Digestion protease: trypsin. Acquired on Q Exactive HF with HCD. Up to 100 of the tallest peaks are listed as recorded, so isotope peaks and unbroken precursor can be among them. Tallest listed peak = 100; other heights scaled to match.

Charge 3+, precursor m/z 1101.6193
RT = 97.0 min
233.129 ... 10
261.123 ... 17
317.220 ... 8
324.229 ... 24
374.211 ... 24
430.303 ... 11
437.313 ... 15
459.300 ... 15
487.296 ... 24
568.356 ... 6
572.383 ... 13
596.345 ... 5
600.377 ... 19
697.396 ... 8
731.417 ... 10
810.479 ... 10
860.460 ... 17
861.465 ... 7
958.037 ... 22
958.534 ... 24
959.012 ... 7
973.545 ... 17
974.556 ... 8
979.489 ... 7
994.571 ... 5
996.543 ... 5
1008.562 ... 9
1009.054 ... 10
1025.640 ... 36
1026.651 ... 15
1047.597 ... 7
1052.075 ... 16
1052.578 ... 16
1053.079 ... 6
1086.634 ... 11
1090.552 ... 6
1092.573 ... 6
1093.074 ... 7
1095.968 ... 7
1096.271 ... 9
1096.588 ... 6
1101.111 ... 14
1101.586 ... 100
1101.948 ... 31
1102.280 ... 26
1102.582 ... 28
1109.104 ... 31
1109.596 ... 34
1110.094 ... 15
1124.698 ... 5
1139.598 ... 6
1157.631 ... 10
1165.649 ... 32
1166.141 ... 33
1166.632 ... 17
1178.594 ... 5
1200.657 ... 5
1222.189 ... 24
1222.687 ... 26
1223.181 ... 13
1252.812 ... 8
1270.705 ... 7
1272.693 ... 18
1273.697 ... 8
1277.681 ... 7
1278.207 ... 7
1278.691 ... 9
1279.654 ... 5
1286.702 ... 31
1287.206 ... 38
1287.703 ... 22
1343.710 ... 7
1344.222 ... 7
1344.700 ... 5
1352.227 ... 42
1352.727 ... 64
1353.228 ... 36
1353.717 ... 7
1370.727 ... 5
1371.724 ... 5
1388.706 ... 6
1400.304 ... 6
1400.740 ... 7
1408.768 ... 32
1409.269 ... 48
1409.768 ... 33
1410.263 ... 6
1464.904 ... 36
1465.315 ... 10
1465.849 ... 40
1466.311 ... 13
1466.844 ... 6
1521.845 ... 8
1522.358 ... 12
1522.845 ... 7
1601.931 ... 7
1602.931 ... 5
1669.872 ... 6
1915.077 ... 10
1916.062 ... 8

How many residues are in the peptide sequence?
30 residues.

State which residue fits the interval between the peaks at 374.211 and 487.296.
Peak-to-peak difference 113.085; matches leucine or isoleucine (L/I), residue mass 113.084.

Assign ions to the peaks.
317.22 y(3)+, 430.30 y(4)+, 1025.64 y(10)+, 1124.70 y(11)+, 1252.81 y(12)+, 1464.90 y(14)+, 1601.93 y(15)+, 1915.08 y(18)+, 958.04 y(18)++, 1008.56 y(19)++, 1052.08 y(20)++, 1109.10 y(21)++, 1165.65 y(22)++, 1222.19 y(23)++, 1286.70 y(24)++, 1408.77 y(26)++, 1465.32 y(27)++, 1521.85 y(28)++, 261.12 b(2)+, 374.21 b(3)+, 487.30 b(4)+, 600.38 b(5)+, 731.42 b(6)+, 860.46 b(7)+, 973.55 b(8)+, 1086.63 b(9)+, 1200.66 b(10)+, 1139.60 b(20)++, 1352.23 b(24)++, 1277.68 y(24)-H2O++, 1278.21 y(24)-NH3++, 1370.73 b(12)-H2O+, 1343.71 b(24)-NH3++, 233.13 a(2)+, 459.30 a(4)+, 572.38 a(5)+, 324.23 internal PLL, 437.31 internal PLLL, 568.36 internal PLLLM, 596.35 internal PLTNAV, 697.40 internal PLLLME, 861.47 b(7)+ 13C, 958.53 y(18)++ 13C, 974.56 b(8)+ 13C, 1026.65 y(10)+ 13C, 1052.58 y(20)++ 13C, 1053.08 y(20)++ 13C2, 1109.60 y(21)++ 13C, 1110.09 y(21)++ 13C2, 1166.14 y(22)++ 13C, 1166.63 y(22)++ 13C2, 1222.69 y(23)++ 13C, 1223.18 y(23)++ 13C2, 1287.21 y(24)++ 13C, 1287.70 y(24)++ 13C2, 1344.22 b(24)-NH3++ 13C, 1352.73 b(24)++ 13C, 1353.23 b(24)++ 13C2, 1371.72 b(12)-H2O+ 13C, 1409.27 y(26)++ 13C, 1409.77 y(26)++ 13C2, 1410.26 y(26)++ 13C3, 1522.36 y(28)++ 13C, 1602.93 y(15)+ 13C

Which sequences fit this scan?
YPLLLMELLNSTPESHPDKVPLTNAVLAVK, probable, 90%

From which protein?
Dynamin-binding protein (DNMBP, Q6XZF7), residues 929 to 958.

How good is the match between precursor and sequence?
The m/z calculates to 1101.6071, so the error is +11.0 ppm.

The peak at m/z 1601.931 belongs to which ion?
m/z 1601.931, ion y(15)+, the last 15 residues (HPDKVPLTNAVLAVK), charge 1+.